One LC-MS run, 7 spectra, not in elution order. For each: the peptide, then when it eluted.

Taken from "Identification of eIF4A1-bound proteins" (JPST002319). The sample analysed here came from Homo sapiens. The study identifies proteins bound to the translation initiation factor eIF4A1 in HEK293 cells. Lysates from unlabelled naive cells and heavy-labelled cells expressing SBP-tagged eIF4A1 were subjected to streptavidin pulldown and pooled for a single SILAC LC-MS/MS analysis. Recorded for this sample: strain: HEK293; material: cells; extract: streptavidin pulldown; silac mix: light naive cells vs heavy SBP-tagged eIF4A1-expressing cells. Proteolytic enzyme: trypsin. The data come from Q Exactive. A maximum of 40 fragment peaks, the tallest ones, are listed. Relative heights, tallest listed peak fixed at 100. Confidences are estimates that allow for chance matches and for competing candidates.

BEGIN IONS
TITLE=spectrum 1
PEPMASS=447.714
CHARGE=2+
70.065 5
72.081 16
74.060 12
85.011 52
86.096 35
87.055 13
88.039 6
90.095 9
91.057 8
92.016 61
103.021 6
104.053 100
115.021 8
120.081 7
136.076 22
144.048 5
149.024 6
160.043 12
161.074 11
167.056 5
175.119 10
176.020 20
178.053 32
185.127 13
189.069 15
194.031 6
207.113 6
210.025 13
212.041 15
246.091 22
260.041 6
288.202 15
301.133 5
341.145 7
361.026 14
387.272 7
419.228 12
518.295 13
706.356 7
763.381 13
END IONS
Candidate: MGGMVSFR[Label:13C(6)15N(4)] (secure, 99%)
Ion assignments: y1 = 185.127, y3 = 419.228, y4 = 518.295, y6 = 706.356, y7 = 763.381, b2 = 189.069, b3 = 246.091, a2 = 161.074, Imm-V = 72.081, Imm-M = 104.053, Imm-F = 120.081
Eluted at 51.5 min

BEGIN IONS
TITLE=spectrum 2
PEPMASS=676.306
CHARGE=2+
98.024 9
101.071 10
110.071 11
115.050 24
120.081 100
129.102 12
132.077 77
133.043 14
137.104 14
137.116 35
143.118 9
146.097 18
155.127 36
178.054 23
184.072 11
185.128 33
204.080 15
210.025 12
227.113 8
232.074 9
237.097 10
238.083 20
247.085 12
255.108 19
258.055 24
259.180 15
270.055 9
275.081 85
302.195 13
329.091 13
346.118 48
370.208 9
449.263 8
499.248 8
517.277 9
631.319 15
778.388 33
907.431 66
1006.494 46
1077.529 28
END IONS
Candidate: NC[Carbamidomethyl]AVEFNFGQR[Label:13C(6)15N(4)] (secure, 99%)
Ion assignments: y1 = 185.128, y3 = 370.208, y4 = 517.277, y5 = 631.319, y6 = 778.388, y7 = 907.431, y8 = 1006.494, y9 = 1077.529, b2 = 275.081, b3 = 346.118, b2-NH3 = 258.055, b3-NH3 = 329.091, a2 = 247.085, int. C[Carbamidomethyl]A-CO = 204.080, int. C[Carbamidomethyl]A = 232.074, Imm-Q = 101.071, Imm-F = 120.081, Imm-C(cam) = 133.043
Eluted at 60.4 min

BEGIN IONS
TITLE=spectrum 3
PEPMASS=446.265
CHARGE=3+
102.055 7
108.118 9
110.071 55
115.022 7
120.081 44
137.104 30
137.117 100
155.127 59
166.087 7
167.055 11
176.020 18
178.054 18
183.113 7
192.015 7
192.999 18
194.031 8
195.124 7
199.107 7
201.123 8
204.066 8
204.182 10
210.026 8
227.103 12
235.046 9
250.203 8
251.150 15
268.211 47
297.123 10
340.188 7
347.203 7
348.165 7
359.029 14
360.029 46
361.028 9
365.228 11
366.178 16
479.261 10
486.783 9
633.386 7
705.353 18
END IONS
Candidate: K[Label:13C(6)15N(2)]LDPELHLDIK[Label:13C(6)15N(2)] (secure, 99%)
Ion assignments: y1 = 155.127, y2 = 268.211, y5 = 633.386, y8^2+ = 486.783, b2 = 250.203, b3 = 365.228, y1-H2O = 137.117, int. PEL = 340.188, int. HLD = 366.178, int. LHLD = 479.261, int. PELHLD = 705.353, Imm-E = 102.055, Imm-H = 110.071
Eluted at 56.2 min

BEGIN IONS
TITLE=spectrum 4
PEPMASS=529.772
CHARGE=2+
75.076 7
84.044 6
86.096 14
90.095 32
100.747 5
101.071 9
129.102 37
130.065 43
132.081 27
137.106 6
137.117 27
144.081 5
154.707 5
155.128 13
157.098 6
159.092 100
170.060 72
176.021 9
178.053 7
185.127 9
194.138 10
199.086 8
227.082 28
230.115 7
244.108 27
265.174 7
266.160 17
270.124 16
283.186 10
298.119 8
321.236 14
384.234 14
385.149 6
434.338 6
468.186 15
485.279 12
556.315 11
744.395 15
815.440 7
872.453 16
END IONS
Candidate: WGASTATTQK[Label:13C(6)15N(2)] (secure, 99%)
Ion assignments: y1 = 155.128, y2 = 283.186, y3 = 384.234, y4 = 485.279, y5 = 556.315, y7 = 744.395, y8 = 815.440, y9 = 872.453, b2 = 244.108, y1-H2O = 137.117, y2-H2O = 265.174, y2-NH3 = 266.160, Imm-Q-NH3 = 84.044, Imm-Q = 101.071, Imm-W = 159.092
Eluted at 31.5 min

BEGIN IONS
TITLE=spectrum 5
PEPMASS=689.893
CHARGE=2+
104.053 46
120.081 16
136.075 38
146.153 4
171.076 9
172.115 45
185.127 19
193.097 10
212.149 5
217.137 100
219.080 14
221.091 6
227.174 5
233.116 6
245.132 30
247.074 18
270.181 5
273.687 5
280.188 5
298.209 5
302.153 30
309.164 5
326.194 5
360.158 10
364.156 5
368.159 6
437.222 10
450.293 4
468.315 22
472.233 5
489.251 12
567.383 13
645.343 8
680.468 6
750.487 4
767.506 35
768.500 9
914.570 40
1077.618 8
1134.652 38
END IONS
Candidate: MLGYFSLVGLLR[Label:13C(6)15N(4)] (secure, 99%)
Ion assignments: y1 = 185.127, y2 = 298.209, y4 = 468.315, y5 = 567.383, y6 = 680.468, y7 = 767.506, y8 = 914.570, y9 = 1077.618, y10 = 1134.652, b2 = 245.132, b3 = 302.153, a2 = 217.137, int. GY-CO = 193.097, int. GY = 221.091, int. LL = 227.174, int. LVG = 270.181, int. GYF = 368.159, Imm-M = 104.053, Imm-F = 120.081, Imm-Y = 136.075
Eluted at 102.8 min

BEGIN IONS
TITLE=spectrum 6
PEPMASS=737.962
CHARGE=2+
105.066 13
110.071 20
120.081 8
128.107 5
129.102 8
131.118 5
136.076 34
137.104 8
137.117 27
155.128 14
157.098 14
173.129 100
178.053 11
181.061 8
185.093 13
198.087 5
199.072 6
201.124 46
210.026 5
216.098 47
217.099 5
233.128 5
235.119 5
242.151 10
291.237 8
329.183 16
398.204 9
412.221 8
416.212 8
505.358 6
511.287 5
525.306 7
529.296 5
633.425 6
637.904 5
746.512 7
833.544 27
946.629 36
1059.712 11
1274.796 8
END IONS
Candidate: TVSQIISLQTLK[Label:13C(6)15N(2)]K[Label:13C(6)15N(2)] (secure, 98%)
Ion assignments: y1 = 155.128, y2 = 291.237, y5 = 633.425, y6 = 746.512, y7 = 833.544, y8 = 946.629, y9 = 1059.712, y11 = 1274.796, y11^2+ = 637.904, b2 = 201.124, b4 = 416.212, b5 = 529.296, y1-H2O = 137.117, b4-H2O = 398.204, b5-H2O = 511.287, a2 = 173.129, int. SQ-H2O = 198.087, int. SQ = 216.098, int. QI = 242.151, int. SQI = 329.183
Eluted at 62.3 min

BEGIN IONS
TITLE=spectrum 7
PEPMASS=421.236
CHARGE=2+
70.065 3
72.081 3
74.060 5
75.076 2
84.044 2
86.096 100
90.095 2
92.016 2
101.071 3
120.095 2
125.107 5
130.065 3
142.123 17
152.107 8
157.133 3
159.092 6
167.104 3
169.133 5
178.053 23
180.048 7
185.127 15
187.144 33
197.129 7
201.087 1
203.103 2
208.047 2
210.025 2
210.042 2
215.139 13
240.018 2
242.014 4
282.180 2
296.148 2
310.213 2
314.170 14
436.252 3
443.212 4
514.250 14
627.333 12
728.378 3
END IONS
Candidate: LTIAEER[Label:13C(6)15N(4)] (secure, 99%)
Ion assignments: y1 = 185.127, y2 = 314.170, y3 = 443.212, y4 = 514.250, y5 = 627.333, y6 = 728.378, b2 = 215.139, b2-H2O = 197.129, b3-H2O = 310.213, a2 = 187.144, int. AE = 201.087, Imm-T = 74.060, Imm-E-H2O = 84.044, Imm-L/I = 86.096
Eluted at 37.2 min